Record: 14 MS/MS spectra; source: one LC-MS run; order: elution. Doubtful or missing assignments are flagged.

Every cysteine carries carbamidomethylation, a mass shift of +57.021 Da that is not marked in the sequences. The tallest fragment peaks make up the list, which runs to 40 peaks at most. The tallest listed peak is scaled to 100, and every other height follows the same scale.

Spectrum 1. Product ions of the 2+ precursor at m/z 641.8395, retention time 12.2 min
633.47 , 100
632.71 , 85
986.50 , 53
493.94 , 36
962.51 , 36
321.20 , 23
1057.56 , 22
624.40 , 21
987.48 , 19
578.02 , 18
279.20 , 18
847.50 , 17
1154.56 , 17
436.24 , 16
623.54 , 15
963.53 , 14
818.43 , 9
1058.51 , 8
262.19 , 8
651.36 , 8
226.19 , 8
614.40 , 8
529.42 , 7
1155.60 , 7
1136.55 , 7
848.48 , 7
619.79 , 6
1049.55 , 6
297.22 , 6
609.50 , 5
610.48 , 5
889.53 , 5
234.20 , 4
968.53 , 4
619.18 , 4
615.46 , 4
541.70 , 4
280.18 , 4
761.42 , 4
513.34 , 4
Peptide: KPAPAGEPVN(deam)SSK
Reliability: very strong, 99%
Formula: C55H91N15O20
Bonds covered: 10 of 12
Fragment annotation: 226.19 b2, 234.20 y2, 279.20 b3-H2O, 297.22 b3, 321.20 y3, 436.24 y4, 493.94 y10^2, 529.42 y11^2, 578.02 y12^2, 614.40 y6-H2O, 615.46 y6-H2O 13C, 632.71 parent-H2O^2, 651.36 b7, 761.42 y7, 818.43 y8, 847.50 b9, 848.48 b9 13C, 889.53 y9, 962.51 b10, 963.53 b10 13C, 968.53 y10-H2O, 986.50 y10, 987.48 y10 13C, 1049.55 b11, 1057.56 y11, 1058.51 y11 13C, 1154.56 y12, 1155.60 y12 13C

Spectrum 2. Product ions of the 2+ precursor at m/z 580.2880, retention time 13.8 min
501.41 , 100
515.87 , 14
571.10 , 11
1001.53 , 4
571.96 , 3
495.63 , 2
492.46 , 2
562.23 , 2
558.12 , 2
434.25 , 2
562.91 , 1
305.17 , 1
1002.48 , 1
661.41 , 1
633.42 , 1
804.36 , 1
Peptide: SAPDQQVETGK
Reliability: moderate, 80%
Fragment annotation: 305.17 y3, 434.25 y4, 492.46 y9-H2O^2, 501.41 y9^2, 571.10 parent-H2O^2, 1001.53 y9, 1002.48 y9 13C

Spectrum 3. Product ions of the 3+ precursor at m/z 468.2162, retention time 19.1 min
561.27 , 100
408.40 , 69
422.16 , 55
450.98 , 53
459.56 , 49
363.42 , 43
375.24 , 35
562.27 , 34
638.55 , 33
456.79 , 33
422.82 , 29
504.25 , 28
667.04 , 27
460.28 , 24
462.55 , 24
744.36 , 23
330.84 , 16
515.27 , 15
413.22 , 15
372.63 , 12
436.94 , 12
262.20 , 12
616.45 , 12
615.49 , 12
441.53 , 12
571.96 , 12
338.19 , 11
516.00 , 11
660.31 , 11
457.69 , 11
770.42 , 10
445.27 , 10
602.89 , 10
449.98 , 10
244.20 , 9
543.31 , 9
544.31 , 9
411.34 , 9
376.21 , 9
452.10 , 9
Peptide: SVQEGENPDDGVR selected as M+1
Reliability: weak, 40%
Fragment annotation: 372.63 b7^2, 450.98 y8^2, 543.31 y5-H2O, 561.27 y5, 562.27 y5 13C, 744.36 b7

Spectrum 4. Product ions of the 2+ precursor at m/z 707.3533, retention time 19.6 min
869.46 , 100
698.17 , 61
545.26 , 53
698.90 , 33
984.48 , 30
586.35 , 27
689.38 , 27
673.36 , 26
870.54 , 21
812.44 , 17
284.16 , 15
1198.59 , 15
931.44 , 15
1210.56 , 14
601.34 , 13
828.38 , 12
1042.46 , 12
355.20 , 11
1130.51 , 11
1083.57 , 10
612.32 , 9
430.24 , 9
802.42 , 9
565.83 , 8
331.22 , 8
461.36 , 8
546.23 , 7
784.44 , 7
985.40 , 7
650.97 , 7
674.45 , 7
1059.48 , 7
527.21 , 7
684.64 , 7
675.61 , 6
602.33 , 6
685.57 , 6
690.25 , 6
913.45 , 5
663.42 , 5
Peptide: (ac)-AVAAQEEPDKEGK
Reliability: strong, 90%
Formula: C59H96N16O24
Bonds covered: 9 of 12
Fragment annotation: 284.16 b3, 355.20 b4, 461.36 y4, 565.83 y10^2, 601.34 y11^2, 612.32 b6, 650.97 y12^2, 673.36 y6, 674.45 y6 13C, 698.17 parent-H2O^2, 784.44 y7-H2O, 802.42 y7, 913.45 y8-H2O, 931.44 y8, 1042.46 y9-NH3, 1059.48 y9, 1130.51 y10, 1210.56 b11

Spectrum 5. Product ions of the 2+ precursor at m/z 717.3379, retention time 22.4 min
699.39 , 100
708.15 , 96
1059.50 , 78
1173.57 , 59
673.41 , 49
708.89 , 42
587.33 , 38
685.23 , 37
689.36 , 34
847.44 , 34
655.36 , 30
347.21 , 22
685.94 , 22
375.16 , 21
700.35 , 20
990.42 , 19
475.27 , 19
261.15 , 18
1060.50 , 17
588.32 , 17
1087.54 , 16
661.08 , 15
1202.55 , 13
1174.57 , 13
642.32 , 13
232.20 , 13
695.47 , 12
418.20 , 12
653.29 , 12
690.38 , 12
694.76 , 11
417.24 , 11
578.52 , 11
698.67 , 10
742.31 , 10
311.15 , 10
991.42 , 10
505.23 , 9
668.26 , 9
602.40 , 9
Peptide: LM(ox)NPDGTTLQDGR
Reliability: strong, 90%
Formula: C57H96N18O23S
Bonds covered: 9 of 12
Fragment annotation: 232.20 y2, 261.15 b2, 347.21 y3 or a3, 375.16 b3, 475.27 y4, 587.33 b5 or y11^2, 588.32 y5, 661.08 y12^2, 689.36 y6, 690.38 y6 13C, 708.15 parent-H2O^2, 847.44 y8, 1059.50 y10, 1060.50 y10 13C, 1087.54 b10, 1173.57 y11, 1174.57 y11 13C, 1202.55 b11

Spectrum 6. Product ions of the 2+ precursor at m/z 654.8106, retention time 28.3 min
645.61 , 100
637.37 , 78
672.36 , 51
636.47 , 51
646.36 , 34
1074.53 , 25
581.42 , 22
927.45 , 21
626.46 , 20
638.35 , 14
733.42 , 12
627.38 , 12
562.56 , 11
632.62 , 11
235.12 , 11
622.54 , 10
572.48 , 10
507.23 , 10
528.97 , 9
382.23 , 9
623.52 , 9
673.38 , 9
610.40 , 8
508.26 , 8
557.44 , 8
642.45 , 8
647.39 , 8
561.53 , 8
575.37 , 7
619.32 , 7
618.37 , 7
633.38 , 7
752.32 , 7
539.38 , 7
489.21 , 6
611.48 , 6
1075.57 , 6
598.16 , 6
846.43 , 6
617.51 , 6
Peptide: RLEGTDPGTFSE
Reliability: strong, 85%
Formula: C55H85N15O22
Bonds covered: 5 of 11
Fragment annotation: 235.12 y2, 382.23 y3 or b3-NH3, 539.38 b5-H2O, 557.44 b5, 581.42 b11^2, 619.32 y6-H2O, 637.37 y6, 638.35 y6 13C, 645.61 parent-H2O^2, 672.36 b6, 673.38 b6 13C, 927.45 b9, 1074.53 b10, 1075.57 b10 13C

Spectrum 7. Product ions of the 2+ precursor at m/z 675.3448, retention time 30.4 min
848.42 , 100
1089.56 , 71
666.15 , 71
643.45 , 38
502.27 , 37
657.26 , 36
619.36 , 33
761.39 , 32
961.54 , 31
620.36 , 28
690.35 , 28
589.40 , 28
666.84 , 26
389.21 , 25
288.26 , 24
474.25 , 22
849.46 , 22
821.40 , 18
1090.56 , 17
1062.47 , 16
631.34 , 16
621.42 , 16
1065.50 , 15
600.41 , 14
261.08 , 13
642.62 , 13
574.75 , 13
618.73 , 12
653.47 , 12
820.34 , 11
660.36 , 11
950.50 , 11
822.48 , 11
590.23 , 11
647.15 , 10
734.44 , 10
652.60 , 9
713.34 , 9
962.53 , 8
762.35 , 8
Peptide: IM(ox)QISATDADIR
Reliability: very strong, 99%
Formula: C55H96N16O21S
Bonds covered: 8 of 11
Fragment annotation: 261.08 b2, 288.26 y2, 389.21 b3, 474.25 y4, 502.27 b4, 589.40 y5 or b5, 618.73 y11^2, 660.36 b6, 666.15 parent-H2O^2, 690.35 y6, 761.39 y7, 762.35 y7 13C, 848.42 y8, 849.46 y8 13C, 961.54 y9, 962.53 y9 13C, 1062.47 b10, 1089.56 y10, 1090.56 y10 13C

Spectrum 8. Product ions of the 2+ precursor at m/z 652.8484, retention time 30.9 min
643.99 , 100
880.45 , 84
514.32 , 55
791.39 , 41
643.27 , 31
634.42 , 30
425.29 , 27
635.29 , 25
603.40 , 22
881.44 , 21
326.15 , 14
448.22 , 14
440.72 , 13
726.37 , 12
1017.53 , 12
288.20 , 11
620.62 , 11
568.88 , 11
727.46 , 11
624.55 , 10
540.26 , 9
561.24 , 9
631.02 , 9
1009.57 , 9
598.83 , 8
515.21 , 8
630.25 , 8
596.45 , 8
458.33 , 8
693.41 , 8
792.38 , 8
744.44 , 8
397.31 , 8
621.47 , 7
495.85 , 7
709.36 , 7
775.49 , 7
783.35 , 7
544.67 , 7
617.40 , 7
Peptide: VPVEPGPDPELR
Reliability: very strong, 99%
Formula: C58H93N15O19
Bonds covered: 7 of 11
Fragment annotation: 288.20 y2, 397.31 a4, 425.29 b4, 440.72 y8^2, 514.32 y4, 515.21 y4 13C, 561.24 b6-H2O, 603.40 y11^2, 643.99 parent-H2O^2, 709.36 y6-NH3, 726.37 y6, 783.35 y7, 791.39 b8, 792.38 b8 13C, 880.45 y8, 881.44 y8 13C, 1009.57 y9, 1017.53 b10

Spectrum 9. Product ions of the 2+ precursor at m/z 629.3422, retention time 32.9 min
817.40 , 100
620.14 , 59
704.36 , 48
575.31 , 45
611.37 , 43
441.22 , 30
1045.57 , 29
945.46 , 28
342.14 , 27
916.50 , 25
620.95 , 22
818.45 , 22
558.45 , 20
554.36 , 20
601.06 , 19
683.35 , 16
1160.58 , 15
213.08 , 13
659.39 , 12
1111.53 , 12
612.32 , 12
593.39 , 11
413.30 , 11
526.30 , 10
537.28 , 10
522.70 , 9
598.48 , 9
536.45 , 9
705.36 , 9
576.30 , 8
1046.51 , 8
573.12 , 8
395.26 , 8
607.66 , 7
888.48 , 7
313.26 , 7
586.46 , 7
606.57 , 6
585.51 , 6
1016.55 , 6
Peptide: AAVQADDVEVLK
Reliability: very strong, 99%
Formula: C54H92N14O20
Bonds covered: 5 of 11
Fragment annotation: 342.14 a4 or y3-NH3, 413.30 a5, 441.22 b5, 558.45 y10^2, 620.14 parent-H2O^2, 817.40 y7, 818.45 y7 13C, 888.48 y8, 1016.55 y9, 1111.53 b11

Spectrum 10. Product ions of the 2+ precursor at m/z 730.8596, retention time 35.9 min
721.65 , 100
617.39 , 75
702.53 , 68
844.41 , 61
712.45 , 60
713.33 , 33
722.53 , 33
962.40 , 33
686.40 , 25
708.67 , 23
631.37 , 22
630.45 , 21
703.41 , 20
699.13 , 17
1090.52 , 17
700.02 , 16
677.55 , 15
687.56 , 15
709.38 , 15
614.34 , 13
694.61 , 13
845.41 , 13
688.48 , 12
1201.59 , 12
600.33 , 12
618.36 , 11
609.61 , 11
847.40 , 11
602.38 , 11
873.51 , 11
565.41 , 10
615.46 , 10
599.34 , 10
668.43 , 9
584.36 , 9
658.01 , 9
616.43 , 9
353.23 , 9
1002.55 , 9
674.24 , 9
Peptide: no reliable match

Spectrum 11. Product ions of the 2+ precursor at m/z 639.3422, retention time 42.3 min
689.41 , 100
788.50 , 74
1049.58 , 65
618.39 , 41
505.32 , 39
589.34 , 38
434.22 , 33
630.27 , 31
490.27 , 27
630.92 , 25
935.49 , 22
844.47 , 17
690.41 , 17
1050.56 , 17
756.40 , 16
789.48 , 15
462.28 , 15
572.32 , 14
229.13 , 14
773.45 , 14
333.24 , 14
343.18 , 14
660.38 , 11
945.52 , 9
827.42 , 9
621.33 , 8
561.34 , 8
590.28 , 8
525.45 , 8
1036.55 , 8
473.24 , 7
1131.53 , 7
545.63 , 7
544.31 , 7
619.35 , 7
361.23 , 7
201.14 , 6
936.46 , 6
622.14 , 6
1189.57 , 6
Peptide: VENFVALATGEK
Reliability: very strong, 99%
Formula: C57H92N14O19
Bonds covered: 9 of 11
Fragment annotation: 201.14 a2, 229.13 b2, 333.24 y3, 343.18 b3, 434.22 y4, 462.28 a4, 473.24 b4-NH3, 490.27 b4, 505.32 y5, 525.45 y10^2, 561.34 a5, 572.32 b5-NH3, 589.34 b5, 590.28 b5 13C, 618.39 y6, 619.35 y6 13C, 630.27 parent-H2O^2, 660.38 b6, 689.41 y7, 690.41 y7 13C, 756.40 b7-NH3, 773.45 b7, 788.50 y8, 789.48 y8 13C, 827.42 b8-NH3, 844.47 b8, 935.49 y9, 936.46 y9 13C, 945.52 b9, 1049.58 y10, 1050.56 y10 13C, 1131.53 b11

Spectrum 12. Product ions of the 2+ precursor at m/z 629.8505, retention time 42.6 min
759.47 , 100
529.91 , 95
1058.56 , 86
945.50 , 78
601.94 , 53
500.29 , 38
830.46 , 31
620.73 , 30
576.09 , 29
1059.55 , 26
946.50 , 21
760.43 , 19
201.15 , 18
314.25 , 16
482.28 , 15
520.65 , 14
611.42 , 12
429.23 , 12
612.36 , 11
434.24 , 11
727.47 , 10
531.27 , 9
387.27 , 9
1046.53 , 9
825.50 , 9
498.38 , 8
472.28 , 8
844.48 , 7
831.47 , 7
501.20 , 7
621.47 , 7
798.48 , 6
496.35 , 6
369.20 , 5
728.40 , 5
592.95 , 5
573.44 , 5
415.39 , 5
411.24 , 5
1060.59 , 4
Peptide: SIIDAPDISSLK
Reliability: strong, 90%
Formula: C55H95N13O20
Bonds covered: 5 of 11
Fragment annotation: 201.15 b2, 314.25 b3, 411.24 b4-H2O, 429.23 b4, 434.24 y4, 472.28 a5, 482.28 b5-H2O, 500.29 b5, 501.20 b5 13C, 529.91 y10^2, 620.73 parent-H2O^2, 759.47 y7, 760.43 y7 13C, 825.50 b8, 830.46 y8, 831.47 y8 13C, 945.50 y9, 946.50 y9 13C, 1058.56 y10, 1059.55 y10 13C

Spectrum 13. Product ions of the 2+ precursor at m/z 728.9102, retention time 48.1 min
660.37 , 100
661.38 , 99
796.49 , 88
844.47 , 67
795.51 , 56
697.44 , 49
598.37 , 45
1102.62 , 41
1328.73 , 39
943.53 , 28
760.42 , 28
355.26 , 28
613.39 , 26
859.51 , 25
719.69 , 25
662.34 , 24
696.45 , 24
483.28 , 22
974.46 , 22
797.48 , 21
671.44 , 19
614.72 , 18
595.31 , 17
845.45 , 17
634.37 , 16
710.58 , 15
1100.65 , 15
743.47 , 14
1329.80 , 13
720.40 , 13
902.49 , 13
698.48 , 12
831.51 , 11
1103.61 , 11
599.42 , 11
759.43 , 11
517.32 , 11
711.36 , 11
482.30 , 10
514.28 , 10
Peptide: AELSLVFVDKPE(-h2o)K
Reliability: weak, 55%
Fragment annotation: 355.26 y3, 483.28 y4, 514.28 b5, 595.31 b6-H2O, 598.37 y5, 599.42 y5 13C, 613.39 b6, 697.44 y6, 698.48 y6 13C, 760.42 b7, 831.51 a8, 844.47 y7, 845.45 y7 13C, 859.51 b8, 943.53 y8, 974.46 b9, 1102.62 b10, 1103.61 b10 13C

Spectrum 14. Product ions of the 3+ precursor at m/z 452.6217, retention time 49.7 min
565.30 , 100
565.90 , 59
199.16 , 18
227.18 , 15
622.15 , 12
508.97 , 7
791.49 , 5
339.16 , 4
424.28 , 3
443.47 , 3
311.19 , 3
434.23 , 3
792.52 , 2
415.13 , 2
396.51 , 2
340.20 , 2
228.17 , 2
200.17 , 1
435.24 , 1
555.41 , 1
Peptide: LLLD(-h2o)GAPLIAIHK
Reliability: very weak, 30%
Fragment annotation: 199.16 a2 or y3^2, 227.18 b2, 415.13 y12^3, 508.97 y10^2, 565.30 b6 or y11^2, 622.15 y12^2, 791.49 y7, 792.52 y7 13C

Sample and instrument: The sample: run type: standard; material: synthetic tryptic peptide pool. Fragmentation: CID; instrument: Orbitrap Fusion ETD. Low-resolution MS/MS; allow 0.5 m/z on fragment masses. Material: synthetic peptides.